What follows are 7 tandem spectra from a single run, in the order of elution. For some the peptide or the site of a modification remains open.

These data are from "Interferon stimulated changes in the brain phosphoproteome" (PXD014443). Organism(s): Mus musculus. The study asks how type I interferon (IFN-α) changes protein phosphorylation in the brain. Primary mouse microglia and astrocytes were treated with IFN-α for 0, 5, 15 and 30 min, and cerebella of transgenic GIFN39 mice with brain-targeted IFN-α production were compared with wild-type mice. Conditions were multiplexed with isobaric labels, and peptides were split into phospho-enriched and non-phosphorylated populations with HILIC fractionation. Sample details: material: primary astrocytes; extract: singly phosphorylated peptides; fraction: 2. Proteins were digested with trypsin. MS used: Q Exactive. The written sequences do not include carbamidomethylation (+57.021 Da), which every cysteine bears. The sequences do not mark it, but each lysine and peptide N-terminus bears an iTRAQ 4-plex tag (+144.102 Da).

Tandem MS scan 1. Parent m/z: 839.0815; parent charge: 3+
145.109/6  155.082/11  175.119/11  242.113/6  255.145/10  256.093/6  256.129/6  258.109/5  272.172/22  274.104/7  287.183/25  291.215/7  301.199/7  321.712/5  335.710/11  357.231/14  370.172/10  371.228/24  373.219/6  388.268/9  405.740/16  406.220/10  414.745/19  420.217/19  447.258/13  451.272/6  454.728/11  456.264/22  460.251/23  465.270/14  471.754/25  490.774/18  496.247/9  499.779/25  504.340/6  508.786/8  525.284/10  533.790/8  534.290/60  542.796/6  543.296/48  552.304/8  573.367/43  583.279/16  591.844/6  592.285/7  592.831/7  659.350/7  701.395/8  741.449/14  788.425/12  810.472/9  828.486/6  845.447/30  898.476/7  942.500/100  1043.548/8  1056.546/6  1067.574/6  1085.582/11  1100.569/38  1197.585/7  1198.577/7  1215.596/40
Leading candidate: SKS[Phospho]PASTSSVNGTPGSQLSTPR selected as M+1
Probability correct: 95%
Assignments:
- y9+, 942.50
- y11+, 1100.57
- y8+, 845.45
- b3-H3PO4++, 287.18
- y9++, 471.75
- b5-H3PO4++, 371.23
- y4+, 460.25
- y2+, 272.17
- b6-H3PO4++, 414.75
- b5++, 420.22
- b7-H3PO4++, 465.27
- b5-H3PO4+, 741.45
- y7+, 788.43
- b4-H3PO4++, 335.71
- internal PG, 155.08
- y1+, 175.12
- b6-H2O++, 454.73
- y2-NH3+, 255.15
- internal NGTP, 370.17
- b8-H3PO4++, 508.79
- b9-H3PO4++, 552.30
- y10+, 1043.55
- y6+, 701.40
- b9-H2O++, 592.29
- y12-NH3+, 1197.59
- whole tag, 145.11
- internal PGS, 242.11
- y3+, 373.22
- internal PAS, 256.13
- b6-H3PO4+, 828.49
- b2+, 504.34

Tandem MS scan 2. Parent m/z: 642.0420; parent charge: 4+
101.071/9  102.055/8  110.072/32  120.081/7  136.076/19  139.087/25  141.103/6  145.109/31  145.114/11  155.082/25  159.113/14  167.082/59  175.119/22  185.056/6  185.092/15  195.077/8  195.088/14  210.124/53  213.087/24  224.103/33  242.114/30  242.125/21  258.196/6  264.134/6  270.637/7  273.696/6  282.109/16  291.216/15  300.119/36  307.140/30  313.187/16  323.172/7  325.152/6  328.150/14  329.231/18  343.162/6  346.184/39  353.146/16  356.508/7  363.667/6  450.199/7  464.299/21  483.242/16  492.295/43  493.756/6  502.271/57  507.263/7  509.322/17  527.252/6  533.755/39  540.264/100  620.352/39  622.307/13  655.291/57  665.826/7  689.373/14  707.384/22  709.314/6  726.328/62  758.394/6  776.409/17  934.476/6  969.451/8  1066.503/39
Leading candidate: IAYQSS[Phospho]ASPPDSAPGSVAN[Deamidated]GHGGGR
Probability correct: 90%
Assignments:
- y6+, 540.26
- y8+, 726.33
- internal SP-H2O, 167.08
- y7+, 655.29
- b3+, 492.30
- y4+, 346.18
- b4+, 620.35
- y12++, 533.76
- y12+, 1066.50
- internal PDS, 300.12
- internal PGS-H2O, 224.10
- immonium H, 110.07
- whole tag, 145.11
- internal PGS, 242.11
- internal PG, 155.08
- internal PD, 213.09
- b5+, 707.38
- y1+, 175.12
- a3+, 464.30
- y5++, 242.13
- immonium Y, 136.08
- b2+, 329.23
- b6-H3PO4+, 776.41
- internal PDS-H2O, 282.11
- y5+, 483.24
- internal SP, 185.09
- internal GH, 195.09
- b5-H2O+, 689.37
- y7++, 328.15
- immonium Q, 101.07
- y11+, 969.45
- y6++, 270.64
- internal AYQS, 450.20
- b8-H3PO4+, 934.48
- b1+, 258.20
- internal VAN[Deamidated]G, 343.16
- y8++, 363.67

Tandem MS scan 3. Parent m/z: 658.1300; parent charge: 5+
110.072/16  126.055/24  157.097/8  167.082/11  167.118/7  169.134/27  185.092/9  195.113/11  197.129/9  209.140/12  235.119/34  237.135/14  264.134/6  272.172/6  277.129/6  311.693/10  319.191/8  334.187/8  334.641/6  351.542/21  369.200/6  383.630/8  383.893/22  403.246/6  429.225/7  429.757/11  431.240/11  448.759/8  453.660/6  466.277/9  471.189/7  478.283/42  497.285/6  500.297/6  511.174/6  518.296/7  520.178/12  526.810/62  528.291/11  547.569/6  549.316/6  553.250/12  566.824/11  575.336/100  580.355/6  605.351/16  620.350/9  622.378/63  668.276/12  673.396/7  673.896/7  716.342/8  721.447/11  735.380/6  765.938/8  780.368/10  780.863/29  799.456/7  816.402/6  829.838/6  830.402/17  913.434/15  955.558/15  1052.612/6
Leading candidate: SHSDN[Deamidated]GT[Phospho]DAFKEVPSPVPPPHVPPRPR
Probability correct: 90%
Assignments:
- y10++, 575.34
- y5+, 622.38
- y9++, 526.81
- y8++, 478.28
- internal PH, 235.12
- b12-H3PO4++, 780.86
- internal VP-CO, 169.13
- y10+++, 383.89
- y9+++, 351.54
- b13-H3PO4++, 830.40
- immonium H, 110.07
- y5-NH3+, 605.35
- y8+, 955.56
- internal HV, 237.14
- b4-H2O+, 553.25
- b8++, 520.18
- b5-H2O+, 668.28
- internal HV-CO, 209.14
- internal PPHV, 431.24
- y6+, 721.45
- y7++, 429.76
- internal PS-H2O, 167.08
- internal PPPHV, 528.29
- y10-NH3++, 566.82
- internal PP, 195.11
- y5++, 311.69
- internal AFKE, 620.35
- internal VP, 197.13
- internal PS, 185.09
- internal PS-CO, 157.10
- b11-H3PO4++, 716.34
- y8+++, 319.19
- internal PHV, 334.19
- y12++ isotope, 673.90
- internal PP-CO, 167.12
- y9-NH3++, 518.30
- internal PPPH, 429.23
- b8-H3PO4++, 471.19
- y12++, 673.40
- b8-H2O++, 511.17
- b7-H2O++, 453.66
- y9+, 1052.61
- b5-H2O++, 334.64
- b4-H2O++, 277.13
- b2+, 369.20
- y2+, 272.17
- internal FKE, 549.32

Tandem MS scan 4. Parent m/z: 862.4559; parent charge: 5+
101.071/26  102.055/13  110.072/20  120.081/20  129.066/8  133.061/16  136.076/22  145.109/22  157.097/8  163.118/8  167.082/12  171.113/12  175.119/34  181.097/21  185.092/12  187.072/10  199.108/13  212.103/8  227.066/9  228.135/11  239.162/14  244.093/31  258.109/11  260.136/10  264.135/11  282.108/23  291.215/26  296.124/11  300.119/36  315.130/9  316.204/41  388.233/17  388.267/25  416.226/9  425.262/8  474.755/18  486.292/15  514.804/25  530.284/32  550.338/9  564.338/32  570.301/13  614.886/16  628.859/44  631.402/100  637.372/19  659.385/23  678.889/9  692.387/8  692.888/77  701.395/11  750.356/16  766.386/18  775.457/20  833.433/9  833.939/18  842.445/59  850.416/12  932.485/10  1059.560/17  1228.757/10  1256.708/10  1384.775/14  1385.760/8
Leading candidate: DGVSKPVGVEQPSDPTVQDALLDQM[Oxidation]S[Phospho]PKLDPSKR selected as M+2
Probability correct: 40%
Competing matches: DGVSKPVGVEQPSDPT[Phospho]VQDALLDQM[Oxidation]SPKLDPSKR selected as M+2 (35%); DGVSKPVGVEQPS[Phospho]DPTVQDALLDQM[Oxidation]SPKLDPSKR selected as M+2 (10%)
Assignments for the leading candidate:
- y4+, 631.40
- b11++, 692.89
- b14++, 842.45
- b10++, 628.86
- y4++, 316.20
- internal PSD, 300.12
- y1+, 175.12
- b9++, 564.34
- internal QD, 244.09
- immonium Q, 101.07
- b8++, 514.80
- internal PSD-H2O, 282.11
- whole tag, 145.11
- internal PT-H2O, 181.10
- b5+, 775.46
- b14-NH3++, 833.94
- b5++, 388.23
- y8++, 614.89
- b7++, 486.29
- b11+, 1384.78
- internal PT, 199.11
- immonium E, 102.06
- internal PT-CO, 171.11
- internal PS, 185.09
- internal PS-H2O, 167.08
- internal VQ, 228.14
- internal EQ, 258.11
- b1+, 260.14
- y8+, 1228.76
- b10+, 1256.71
- b16-H2O++, 932.49
- internal DA, 187.07
- b14-H2O++, 833.43
- b3+, 416.23
- internal QDA, 315.13
- internal GV, 157.10

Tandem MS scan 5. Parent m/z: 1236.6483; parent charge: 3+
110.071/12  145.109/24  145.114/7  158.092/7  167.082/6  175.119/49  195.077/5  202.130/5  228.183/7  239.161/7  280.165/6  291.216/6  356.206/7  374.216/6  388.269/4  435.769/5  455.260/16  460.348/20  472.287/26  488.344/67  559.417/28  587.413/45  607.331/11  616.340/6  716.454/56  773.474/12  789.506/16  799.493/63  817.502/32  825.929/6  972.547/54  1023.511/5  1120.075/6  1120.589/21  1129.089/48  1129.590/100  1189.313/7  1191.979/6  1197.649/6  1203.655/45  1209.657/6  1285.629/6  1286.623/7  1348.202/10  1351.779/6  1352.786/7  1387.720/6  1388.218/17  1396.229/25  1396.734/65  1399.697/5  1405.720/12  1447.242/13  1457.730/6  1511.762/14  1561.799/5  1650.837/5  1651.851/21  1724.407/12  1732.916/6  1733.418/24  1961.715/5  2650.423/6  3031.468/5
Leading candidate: AKVETPPLSAS[Phospho]PPQQRPPGPGTGDSAQTLPSLR selected as M+2
Probability correct: 80%
Competing matches: AKVETPPLS[Phospho]ASPPQQRPPGPGTGDSAQTLPSLR selected as M+2 (10%)
Assignments for the leading candidate:
- y22++ isotope, 1129.59
- b2+, 488.34
- y28-H3PO4++ isotope, 1396.73
- b5-H2O+, 799.49
- b4+, 716.45
- y9+, 972.55
- y1+, 175.12
- y22++, 1129.09
- b3+, 587.41
- b5+, 817.50
- a3+, 559.42
- y4+, 472.29
- y28-H3PO4++, 1396.23
- whole tag, 145.11
- y17+ isotope, 1651.85
- a2+, 460.35
- y4-NH3+, 455.26
- a5+, 789.51
- internal PPQQR, 607.33
- y1-NH3+, 158.09
- b11-H3PO4+ isotope, 1352.79
- y13-NH3+ isotope, 1286.62
- y13-NH3+, 1285.63
- y17++, 825.93
- y22-H2O++, 1120.08
- b11-H3PO4+, 1351.78
- y17+, 1650.84
- y20-NH3++, 1023.51

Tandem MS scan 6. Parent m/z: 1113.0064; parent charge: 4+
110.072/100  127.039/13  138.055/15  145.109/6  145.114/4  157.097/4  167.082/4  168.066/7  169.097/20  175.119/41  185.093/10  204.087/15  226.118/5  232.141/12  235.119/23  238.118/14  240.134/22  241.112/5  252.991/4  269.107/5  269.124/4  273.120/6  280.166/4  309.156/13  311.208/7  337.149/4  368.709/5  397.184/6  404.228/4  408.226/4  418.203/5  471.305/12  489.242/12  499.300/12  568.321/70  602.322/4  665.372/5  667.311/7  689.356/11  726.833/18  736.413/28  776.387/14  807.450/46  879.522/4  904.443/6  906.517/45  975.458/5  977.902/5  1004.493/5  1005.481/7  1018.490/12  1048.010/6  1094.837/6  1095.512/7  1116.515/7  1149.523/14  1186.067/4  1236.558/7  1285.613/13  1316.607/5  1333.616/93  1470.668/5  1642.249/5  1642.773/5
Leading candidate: SGPLS[Phospho]PAAVPGNQM[Oxidation]PPRPPSGQSDS[Phospho]IMHPSMNQSSIAQDR selected as M+2
Probability correct: 25%
Competing matches: SGPLS[Phospho]PAAVPGNQM[Oxidation]PPRPPSGQS[Phospho]DSIMHPSMNQSSIAQDR selected as M+2 (25%); SGPLS[Phospho]PAAVPGNQM[Oxidation]PPRPPS[Phospho]GQSDSIMHPSMNQSSIAQDR selected as M+2 (20%); SGPLS[Phospho]PAAVPGNQMPPRPPS[Phospho]GQSDSIM[Oxidation]HPSMNQSSIAQDR selected as M+2 (15%)
Assignments for the leading candidate:
- immonium H, 110.07
- y12+, 1333.62
- b5-H3PO4+, 568.32
- b8-H3PO4+, 807.45
- b9-H3PO4+, 906.52
- y1+, 175.12
- b7-H3PO4+, 736.41
- internal HP, 235.12
- internal PAA, 240.13
- internal PA, 169.10
- y13-H2O++, 726.83
- y10+, 1149.52
- y7+, 776.39
- y4+, 489.24
- b4+, 499.30
- a4+, 471.31
- y9+, 1018.49
- b1+, 232.14
- y6+, 689.36
- internal PS, 185.09
- y12++, 667.31
- y11+, 1236.56
- internal PGNQ, 397.18
- y8+, 904.44
- whole tag, 145.11
- y2-NH3+, 273.12
- internal MH-CO, 241.11
- y3+, 418.20
- internal MH, 269.11
- b9+, 1004.49
- y13+, 1470.67
- b6-H3PO4+, 665.37
- y5+, 602.32
- internal PS-CO, 157.10
- internal PS-H2O, 167.08
- internal PGN, 269.12

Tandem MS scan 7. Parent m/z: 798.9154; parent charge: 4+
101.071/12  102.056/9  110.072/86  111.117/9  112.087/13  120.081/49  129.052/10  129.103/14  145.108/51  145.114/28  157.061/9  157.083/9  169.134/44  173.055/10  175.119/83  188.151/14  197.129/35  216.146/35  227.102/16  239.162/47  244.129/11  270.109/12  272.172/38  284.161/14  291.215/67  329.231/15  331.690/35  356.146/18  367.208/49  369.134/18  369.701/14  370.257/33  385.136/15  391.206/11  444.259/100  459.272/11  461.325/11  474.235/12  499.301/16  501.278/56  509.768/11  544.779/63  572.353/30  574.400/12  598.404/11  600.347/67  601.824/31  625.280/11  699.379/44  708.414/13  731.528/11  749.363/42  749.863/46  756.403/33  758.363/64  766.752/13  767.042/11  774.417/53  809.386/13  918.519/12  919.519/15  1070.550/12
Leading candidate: ALN[Deamidated]GVS[Phospho]SPVSSNPKSPVLPEEAPFSRR selected as M+1
Probability correct: 85%
Assignments:
- b3+, 444.26
- y1+, 175.12
- b5+, 600.35
- y9++, 544.78
- b4+, 501.28
- whole tag, 145.11
- immonium F, 120.08
- y6++, 367.21
- y12++, 699.38
- y5++, 331.69
- b1+, 216.15
- b7-H3PO4+, 756.40
- a5+, 572.35
- internal PEE, 356.15
- b2+, 329.23
- a1+, 188.15
- internal SPV, 284.16
- immonium R-NH3, 112.09
- y15-H2O++, 918.52
- internal FSR, 391.21
- immonium E, 102.06